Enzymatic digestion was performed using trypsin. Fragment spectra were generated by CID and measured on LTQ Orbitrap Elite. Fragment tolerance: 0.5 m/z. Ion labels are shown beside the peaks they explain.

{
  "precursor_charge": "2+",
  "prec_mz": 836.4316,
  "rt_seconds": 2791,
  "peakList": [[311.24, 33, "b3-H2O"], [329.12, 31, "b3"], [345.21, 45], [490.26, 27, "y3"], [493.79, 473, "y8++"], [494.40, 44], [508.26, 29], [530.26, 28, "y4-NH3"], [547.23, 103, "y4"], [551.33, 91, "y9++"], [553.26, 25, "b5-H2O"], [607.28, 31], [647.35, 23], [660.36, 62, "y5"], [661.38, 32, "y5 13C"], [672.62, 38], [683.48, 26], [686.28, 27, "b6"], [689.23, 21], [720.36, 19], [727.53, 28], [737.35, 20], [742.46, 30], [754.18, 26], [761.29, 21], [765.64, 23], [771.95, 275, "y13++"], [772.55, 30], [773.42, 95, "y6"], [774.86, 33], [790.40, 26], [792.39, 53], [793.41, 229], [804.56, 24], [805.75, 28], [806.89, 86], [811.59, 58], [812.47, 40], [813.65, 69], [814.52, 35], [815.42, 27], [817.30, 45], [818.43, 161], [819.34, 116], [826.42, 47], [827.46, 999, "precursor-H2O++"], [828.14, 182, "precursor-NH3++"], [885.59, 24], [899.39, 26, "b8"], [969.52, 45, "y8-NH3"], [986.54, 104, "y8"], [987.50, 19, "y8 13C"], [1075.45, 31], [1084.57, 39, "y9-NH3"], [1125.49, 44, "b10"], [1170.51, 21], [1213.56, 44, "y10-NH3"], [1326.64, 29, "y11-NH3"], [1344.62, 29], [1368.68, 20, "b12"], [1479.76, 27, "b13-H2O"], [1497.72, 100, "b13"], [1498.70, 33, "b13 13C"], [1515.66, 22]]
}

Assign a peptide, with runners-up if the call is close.
EAQLEDGRIIGWER
Probability correct: 99%

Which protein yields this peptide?
Pyridine nucleotide-disulfide oxidoreductase (BAE30_14305, A0A1E7YSF5), residues 89 to 102; number of other genes with the same peptide: 1.